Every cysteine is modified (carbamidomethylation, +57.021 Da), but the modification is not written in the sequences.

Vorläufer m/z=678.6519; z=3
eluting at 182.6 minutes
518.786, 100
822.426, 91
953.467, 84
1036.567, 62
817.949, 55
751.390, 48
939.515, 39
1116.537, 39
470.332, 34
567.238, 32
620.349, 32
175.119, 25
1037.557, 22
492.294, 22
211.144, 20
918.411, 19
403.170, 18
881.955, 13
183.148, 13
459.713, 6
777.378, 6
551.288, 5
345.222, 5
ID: CGKTPTCLYMAMQFGIR
Assignment confidence: 0.99
PTMs: only the fixed ones | Chemical formula: C87H140N24O24S4 | Calculated monoisotopic mass: 2032.9355 Da | Error: -0.8 ppm | Share of listed intensity explained: 49% | Bond coverage: 9 of 16 | Source protein: Putative phosphoenolpyruvate synthase regulatory protein (PP_2081, Q88L54) | Residues: 156-172 | Neutral mass: 2032.934 Da | Order taken from the database: C1-C7, G15-I16
Fragment assignments: y1+ 175.12; y3+ 345.22; b7++ 403.17; b8++ 459.71; y4+ 492.29; y5+ 620.35; y6+ 751.39; y7+ 822.43; b8+ 918.41; y8+ 953.47; y9+ 1116.54

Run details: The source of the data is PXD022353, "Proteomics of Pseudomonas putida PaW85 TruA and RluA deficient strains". The origin of the sample is Pseudomonas putida KT2440. The sample: strain: PaW85 (KT2440 isogenic); material: whole cells; genotype: wild type; medium: M9 glucose + casamino acids; time: mid-log phase. Proteins were subjected to digestion with trypsin. MS used: LTQ Orbitrap XL.